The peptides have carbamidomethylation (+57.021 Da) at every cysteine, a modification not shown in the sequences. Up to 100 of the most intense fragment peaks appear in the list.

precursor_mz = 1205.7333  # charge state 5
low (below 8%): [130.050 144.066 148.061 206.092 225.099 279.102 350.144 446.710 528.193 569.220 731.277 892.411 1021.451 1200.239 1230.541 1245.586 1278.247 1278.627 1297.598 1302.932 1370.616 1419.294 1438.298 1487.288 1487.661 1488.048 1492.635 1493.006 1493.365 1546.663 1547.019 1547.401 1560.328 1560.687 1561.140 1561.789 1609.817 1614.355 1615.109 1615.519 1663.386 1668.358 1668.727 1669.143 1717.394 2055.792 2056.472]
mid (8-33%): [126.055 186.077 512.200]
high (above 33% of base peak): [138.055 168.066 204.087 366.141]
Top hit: no confident match

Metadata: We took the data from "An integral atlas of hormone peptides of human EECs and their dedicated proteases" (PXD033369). Sample from Homo sapiens. The sample: genotype: PCSK2 knockout. Cleavage enzyme: trypsin. Note that the instrument was Orbitrap Exploris 480.